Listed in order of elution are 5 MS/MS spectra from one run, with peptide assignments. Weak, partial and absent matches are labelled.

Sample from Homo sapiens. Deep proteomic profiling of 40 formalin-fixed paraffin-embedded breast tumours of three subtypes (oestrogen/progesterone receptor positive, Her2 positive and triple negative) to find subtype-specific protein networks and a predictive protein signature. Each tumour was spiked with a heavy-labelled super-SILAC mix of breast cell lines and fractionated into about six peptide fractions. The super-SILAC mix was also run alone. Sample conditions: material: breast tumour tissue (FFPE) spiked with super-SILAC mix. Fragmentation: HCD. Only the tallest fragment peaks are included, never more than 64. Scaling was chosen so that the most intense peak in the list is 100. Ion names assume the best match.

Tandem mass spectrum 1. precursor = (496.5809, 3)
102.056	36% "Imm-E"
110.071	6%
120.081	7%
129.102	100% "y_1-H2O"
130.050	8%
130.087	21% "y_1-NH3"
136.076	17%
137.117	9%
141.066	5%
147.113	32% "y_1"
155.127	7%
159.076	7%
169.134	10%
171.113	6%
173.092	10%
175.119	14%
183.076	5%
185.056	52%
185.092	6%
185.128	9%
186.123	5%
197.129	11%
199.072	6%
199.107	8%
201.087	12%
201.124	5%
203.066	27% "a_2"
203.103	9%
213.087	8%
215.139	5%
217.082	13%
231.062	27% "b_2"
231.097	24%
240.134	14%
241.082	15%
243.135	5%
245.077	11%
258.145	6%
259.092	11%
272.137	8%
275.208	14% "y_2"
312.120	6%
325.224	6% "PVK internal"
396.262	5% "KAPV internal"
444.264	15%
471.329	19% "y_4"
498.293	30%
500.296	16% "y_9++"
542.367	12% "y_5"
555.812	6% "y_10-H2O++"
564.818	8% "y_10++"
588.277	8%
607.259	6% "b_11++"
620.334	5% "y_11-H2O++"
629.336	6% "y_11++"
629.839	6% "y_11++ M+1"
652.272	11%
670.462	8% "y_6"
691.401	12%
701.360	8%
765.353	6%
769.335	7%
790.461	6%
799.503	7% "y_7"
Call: DDEEAEEKAPVKK (very high, 99%)
Elemental formula: C62H102N16O26; Share of listed intensity explained: 44%; Protein match: Nucleophosmin (NPM1, P06748); Location: 182-194

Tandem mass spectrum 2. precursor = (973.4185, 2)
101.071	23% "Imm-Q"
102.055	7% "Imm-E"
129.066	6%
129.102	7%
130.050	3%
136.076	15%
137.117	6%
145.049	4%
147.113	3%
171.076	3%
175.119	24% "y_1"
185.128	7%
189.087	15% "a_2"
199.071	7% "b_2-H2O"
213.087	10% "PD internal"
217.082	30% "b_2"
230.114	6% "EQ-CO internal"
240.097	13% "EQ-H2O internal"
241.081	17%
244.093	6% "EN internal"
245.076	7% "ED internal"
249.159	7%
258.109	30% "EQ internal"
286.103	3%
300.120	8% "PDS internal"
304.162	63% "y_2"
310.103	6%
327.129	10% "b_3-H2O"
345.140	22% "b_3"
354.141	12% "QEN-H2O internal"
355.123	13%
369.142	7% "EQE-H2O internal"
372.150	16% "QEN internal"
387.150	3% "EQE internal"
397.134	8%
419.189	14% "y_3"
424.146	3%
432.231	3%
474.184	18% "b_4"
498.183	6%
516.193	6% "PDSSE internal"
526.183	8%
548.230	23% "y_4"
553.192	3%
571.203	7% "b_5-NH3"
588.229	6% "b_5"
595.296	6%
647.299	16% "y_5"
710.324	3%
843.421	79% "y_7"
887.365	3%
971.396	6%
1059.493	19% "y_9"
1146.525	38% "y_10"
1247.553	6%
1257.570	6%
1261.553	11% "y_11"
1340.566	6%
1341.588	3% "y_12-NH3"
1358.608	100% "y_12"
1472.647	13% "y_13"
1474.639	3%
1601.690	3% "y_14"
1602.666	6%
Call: SEQENPDSSEPVVEDER (very high, 99%)
Elemental formula: C77H120N22O37; Share of listed intensity explained: 79%; Protein match: Aspartyl/asparaginyl beta-hydroxylase (ASPH, Q12797); Location: 231-247

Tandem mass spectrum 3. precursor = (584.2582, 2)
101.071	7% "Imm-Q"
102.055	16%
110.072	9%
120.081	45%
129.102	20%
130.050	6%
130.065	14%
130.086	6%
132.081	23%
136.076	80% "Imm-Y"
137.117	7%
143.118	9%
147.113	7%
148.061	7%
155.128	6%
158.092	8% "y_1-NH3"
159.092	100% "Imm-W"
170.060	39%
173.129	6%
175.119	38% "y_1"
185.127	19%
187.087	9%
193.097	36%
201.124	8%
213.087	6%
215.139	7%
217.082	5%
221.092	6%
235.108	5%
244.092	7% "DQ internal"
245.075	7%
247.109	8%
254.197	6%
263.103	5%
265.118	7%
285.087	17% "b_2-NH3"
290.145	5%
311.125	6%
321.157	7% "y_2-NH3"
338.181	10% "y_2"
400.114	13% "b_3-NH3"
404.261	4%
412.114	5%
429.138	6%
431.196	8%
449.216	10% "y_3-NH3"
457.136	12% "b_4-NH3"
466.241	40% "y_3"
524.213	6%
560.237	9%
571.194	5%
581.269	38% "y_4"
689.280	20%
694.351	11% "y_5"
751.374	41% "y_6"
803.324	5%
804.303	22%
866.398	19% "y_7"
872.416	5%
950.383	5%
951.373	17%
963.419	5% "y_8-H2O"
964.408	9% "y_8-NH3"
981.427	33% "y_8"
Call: WN[+0.9840]DGLDQYR (very high, 99%)
Elemental formula: C51H70N14O18; Share of listed intensity explained: 51%

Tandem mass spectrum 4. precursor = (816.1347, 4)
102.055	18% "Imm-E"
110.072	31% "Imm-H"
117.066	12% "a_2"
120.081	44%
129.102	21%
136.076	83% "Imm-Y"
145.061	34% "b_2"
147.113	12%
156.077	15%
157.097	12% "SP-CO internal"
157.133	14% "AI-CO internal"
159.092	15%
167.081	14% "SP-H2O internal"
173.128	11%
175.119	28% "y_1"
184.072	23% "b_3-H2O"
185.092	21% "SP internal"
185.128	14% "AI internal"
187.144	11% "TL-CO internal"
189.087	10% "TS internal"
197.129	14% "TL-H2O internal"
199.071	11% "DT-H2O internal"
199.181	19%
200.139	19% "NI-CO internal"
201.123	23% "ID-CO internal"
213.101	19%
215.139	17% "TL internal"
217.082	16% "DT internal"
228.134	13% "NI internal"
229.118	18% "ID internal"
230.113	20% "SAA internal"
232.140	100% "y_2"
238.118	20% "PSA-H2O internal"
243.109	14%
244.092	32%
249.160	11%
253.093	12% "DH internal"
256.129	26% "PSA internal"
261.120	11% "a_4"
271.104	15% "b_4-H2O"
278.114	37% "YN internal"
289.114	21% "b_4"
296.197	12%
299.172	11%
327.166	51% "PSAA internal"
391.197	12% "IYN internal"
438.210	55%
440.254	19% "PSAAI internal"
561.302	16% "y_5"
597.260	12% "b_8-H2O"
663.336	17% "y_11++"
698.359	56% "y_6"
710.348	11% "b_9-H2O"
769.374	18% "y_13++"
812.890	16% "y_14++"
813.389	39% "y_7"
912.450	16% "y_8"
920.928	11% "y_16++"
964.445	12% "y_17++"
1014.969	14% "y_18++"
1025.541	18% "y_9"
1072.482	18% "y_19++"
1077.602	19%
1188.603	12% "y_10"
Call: GSGSPSAAIYNIDTSSESPDHYLVDHTLDGR (very high, 99%)
Elemental formula: C138H209N39O53; Share of listed intensity explained: 78%; Protein match: Fatty acid synthase (FASN, P49327); Location: 853-883

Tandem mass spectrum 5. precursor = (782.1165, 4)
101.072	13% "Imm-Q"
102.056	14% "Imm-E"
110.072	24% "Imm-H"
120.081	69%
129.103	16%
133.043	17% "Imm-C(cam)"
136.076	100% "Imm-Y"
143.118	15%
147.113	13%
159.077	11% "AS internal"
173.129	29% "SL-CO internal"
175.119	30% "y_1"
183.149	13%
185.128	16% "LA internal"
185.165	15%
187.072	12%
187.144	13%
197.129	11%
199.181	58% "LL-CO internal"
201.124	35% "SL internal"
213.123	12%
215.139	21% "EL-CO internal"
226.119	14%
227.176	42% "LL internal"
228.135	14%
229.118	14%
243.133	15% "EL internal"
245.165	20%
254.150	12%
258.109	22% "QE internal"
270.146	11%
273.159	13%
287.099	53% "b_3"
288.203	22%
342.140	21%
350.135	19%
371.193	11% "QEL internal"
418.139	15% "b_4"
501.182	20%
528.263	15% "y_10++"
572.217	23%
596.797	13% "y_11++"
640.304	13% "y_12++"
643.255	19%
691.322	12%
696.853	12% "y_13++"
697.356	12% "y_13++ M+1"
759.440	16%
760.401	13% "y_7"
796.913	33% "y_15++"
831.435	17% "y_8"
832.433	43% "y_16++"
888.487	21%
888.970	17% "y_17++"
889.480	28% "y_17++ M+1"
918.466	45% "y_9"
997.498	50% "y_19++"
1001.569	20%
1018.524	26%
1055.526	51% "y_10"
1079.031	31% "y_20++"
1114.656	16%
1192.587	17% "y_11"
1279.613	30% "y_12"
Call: N[+0.9840]GNMYTSSLYGC[+57.0215]LASLLSHHSAQELAGSR (moderate, 70%); NGN[+0.9840]MYTSSLYGC[+57.0215]LASLLSHHSAQELAGSR (very low, 25%)
Protein match: Hydroxymethylglutaryl-CoA synthase, mitochondrial (HMGCS2, P54868); Location: 378-406